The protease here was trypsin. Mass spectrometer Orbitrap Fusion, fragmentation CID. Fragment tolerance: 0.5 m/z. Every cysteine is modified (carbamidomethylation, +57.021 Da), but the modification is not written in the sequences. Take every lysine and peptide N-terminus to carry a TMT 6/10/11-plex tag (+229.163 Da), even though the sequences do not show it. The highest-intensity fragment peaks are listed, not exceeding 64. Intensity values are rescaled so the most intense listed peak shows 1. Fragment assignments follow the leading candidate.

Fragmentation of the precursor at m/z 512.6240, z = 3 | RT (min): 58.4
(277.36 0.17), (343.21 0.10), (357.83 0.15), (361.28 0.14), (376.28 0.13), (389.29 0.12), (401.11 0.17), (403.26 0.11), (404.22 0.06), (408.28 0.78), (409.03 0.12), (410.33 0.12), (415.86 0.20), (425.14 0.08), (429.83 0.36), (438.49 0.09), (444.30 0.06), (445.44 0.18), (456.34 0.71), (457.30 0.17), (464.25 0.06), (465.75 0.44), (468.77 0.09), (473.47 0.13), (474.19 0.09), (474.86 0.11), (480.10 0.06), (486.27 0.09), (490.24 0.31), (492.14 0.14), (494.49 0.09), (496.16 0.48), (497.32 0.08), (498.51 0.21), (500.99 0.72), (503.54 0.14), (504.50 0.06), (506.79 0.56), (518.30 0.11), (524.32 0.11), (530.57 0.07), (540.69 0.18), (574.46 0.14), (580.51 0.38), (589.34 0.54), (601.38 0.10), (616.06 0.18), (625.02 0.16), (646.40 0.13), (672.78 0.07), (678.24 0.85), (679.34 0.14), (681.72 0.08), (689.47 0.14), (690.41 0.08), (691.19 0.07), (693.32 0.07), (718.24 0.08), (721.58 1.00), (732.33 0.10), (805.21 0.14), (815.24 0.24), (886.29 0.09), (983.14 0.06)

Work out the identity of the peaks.
y3 at 389.29 | y4 at 518.30 | y5 at 678.24 | y6 at 815.24 | y6++ at 408.28 | y7 at 886.29 | y8++ at 492.14 | y9++ at 540.69 | b1 at 343.21 | b2 at 456.34 | b5 at 721.58 | b5++ at 361.28 | b6++ at 429.83 | b8++ at 574.46 | b9++ at 625.02 | b10++ at 681.72 | b7-H2O++ at 500.99 | prec-H2O+++ at 506.79 | b2 M+1 at 457.30 | y5 M+1 at 679.34

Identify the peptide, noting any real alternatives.
1. LLPPAHCETLR (confidence 99%)

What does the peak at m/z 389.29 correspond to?
m/z 389.29 is due to y3, that is, the last 3 residues (TLR), charge 1+.

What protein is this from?
N-chimaerin (CHN1, P15882), residues 385 to 395.

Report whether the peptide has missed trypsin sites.
Zero missed sites.

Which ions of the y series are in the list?
y3, y4, y5, y6, y7, y8 and y9.